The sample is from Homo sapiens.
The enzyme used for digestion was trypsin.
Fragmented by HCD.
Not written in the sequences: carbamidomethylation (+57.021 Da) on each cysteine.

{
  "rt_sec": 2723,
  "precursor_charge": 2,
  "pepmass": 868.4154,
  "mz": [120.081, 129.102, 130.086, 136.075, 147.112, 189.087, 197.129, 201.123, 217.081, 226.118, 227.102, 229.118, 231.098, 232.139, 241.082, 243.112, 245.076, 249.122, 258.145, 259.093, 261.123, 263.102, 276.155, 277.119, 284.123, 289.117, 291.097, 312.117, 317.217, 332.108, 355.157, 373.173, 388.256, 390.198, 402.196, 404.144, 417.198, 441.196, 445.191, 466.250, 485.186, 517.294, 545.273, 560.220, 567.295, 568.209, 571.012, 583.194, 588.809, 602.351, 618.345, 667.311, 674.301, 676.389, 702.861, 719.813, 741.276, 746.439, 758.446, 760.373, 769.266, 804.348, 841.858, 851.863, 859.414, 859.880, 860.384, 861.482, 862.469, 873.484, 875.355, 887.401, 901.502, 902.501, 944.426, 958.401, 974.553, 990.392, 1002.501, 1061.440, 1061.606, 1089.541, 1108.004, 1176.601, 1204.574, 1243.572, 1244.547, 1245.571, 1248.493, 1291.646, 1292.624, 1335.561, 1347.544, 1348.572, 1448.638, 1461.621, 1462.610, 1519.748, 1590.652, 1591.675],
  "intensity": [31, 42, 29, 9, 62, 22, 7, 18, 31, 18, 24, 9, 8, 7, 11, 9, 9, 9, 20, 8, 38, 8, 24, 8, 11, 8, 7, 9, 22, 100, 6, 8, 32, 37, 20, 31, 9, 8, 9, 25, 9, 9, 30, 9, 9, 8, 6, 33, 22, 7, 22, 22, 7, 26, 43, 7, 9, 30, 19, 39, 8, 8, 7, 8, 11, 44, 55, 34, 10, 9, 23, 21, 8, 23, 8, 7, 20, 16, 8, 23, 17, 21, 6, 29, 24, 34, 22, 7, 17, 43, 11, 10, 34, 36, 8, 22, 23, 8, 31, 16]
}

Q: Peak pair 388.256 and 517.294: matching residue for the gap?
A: The spacing of 129.038 matches glutamate (E), whose residue mass is 129.043.

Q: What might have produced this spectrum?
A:
1. SEDLDN[Deamidated]SIDKTEAGIK (confidence 0.99)

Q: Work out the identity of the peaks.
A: 129.10: y1-H2O, 130.09: y1-NH3, 147.11: y1, 189.09: a2, 217.08: b2, 317.22: y3, 332.11: b3, 388.26: y4, 417.20: a4, 445.19: b4, 517.29: y5, 560.22: b5, 588.81: y11++, 618.35: y6, 702.86: y13++, 746.44: y7, 760.37: y14++, 859.41: precursor-H2O++, 875.36: b8, 974.55: y9, 990.39: b9, 1176.60: y11, 1291.65: y12, 1348.57: b12, 1519.75: y14

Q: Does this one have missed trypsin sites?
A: 1, after K10.

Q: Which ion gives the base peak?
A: At m/z 332.108 the ion is b3, which denotes the first 3 residues (SED), charge 1+.